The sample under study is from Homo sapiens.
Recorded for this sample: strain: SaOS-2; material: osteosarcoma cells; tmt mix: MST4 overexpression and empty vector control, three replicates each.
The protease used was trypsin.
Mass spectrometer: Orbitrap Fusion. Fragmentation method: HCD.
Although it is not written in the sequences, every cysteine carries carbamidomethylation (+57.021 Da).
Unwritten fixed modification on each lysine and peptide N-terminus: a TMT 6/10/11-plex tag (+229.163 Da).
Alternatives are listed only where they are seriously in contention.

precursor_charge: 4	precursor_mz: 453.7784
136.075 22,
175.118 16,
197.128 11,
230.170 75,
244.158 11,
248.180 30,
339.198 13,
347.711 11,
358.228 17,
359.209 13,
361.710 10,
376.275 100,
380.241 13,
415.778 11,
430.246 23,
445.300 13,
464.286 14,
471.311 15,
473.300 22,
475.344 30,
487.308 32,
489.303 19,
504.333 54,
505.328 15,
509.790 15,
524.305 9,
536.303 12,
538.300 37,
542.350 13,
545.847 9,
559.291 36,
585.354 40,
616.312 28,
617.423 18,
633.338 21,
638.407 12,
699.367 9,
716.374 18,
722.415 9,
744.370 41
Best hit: QLNHIKDEK (99%)
PTMs: only the fixed ones; Precursor error: -1.6 ppm; Backbone bonds with an ion: 6 of 8; Protein: Protein FAM193A (FAM193A, P78312); Protein positions: 1111-1119; Neutral mass: 1811.084 Da
Ion assignments: [(230.170, "intact tag"), (244.158, "y2-H2O(2+)"), (358.228, "b1"), (361.710, "b4(2+)"), (376.275, "y1"), (471.311, "b2"), (487.308, "y2-H2O"), (489.303, "y4(2+)"), (545.847, "y5(2+)"), (585.354, "b3"), (722.415, "b4")]